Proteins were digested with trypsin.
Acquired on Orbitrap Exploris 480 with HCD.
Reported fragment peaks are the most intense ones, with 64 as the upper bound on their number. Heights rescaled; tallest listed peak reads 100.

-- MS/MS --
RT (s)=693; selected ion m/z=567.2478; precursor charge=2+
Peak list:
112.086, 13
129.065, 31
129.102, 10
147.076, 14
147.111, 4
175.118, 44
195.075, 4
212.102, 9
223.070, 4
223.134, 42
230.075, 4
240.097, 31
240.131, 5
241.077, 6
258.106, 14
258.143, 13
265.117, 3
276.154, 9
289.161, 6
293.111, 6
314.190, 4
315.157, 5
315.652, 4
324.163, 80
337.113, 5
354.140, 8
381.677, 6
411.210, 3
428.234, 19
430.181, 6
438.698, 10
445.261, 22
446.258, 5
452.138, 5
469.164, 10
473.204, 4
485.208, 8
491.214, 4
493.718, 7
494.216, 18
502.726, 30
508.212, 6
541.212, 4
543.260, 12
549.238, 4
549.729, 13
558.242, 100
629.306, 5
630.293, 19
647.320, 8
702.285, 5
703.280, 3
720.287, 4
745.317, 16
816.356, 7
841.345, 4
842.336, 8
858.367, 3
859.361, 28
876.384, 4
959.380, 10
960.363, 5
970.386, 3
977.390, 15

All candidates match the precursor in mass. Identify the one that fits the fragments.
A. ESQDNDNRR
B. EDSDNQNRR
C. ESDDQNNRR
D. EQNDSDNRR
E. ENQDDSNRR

D fits best. How many b and y ions match? 4 for A, 4 for B, 4 for C, 10 for D and 7 for E.

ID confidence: near certain, 99%
Fragment annotation:
| m/z | ion |
|---|---|
| 112.086 | R-NH3 immonium |
| 175.118 | y1 |
| 230.075 | internal ND |
| 240.097 | b2-H2O |
| 258.106 | b2 |
| 314.190 | y2-NH3 |
| 315.157 | y5-H2O++ |
| 315.652 | y5-NH3++ |
| 324.163 | y5++ |
| 354.140 | b3-H2O |
| 381.677 | y6++ |
| 428.234 | y3-NH3 |
| 430.181 | y7-NH3++ |
| 438.698 | y7++ |
| 445.261 | y3 |
| 469.164 | b4-H2O |
| 493.718 | y8-H2O++ |
| 494.216 | y8-NH3++ |
| 502.726 | y8++ |
| 543.260 | y4-NH3 |
| 558.242 | p-H2O++ |
| 629.306 | y5-H2O |
| 630.293 | y5-NH3 |
| 647.320 | y5 |
| 745.317 | y6-NH3 |
| 859.361 | y7-NH3 |
| 876.384 | y7 |
| 959.380 | b8 |